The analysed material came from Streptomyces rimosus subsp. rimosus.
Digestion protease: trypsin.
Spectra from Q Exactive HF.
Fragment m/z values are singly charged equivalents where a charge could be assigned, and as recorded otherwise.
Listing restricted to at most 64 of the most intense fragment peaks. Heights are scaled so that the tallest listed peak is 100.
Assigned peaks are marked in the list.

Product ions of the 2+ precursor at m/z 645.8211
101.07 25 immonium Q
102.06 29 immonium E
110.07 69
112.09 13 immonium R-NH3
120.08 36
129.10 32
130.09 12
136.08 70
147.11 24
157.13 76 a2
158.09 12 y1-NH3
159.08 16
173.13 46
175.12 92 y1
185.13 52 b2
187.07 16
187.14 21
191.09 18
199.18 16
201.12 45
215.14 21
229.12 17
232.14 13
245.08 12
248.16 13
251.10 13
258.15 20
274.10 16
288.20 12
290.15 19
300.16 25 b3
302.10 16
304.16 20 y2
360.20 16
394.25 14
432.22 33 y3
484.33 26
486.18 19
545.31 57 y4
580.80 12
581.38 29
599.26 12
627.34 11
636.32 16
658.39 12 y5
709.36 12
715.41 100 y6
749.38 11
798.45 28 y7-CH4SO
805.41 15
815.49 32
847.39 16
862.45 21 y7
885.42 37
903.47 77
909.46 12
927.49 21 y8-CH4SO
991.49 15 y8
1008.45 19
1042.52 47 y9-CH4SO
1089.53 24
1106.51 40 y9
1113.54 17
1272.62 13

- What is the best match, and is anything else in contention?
    LADEM[Oxidation]GLLQER	99%

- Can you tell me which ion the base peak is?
  Peak m/z 715.41 -> y6: the last 6 residues (GLLQER), charge 1+.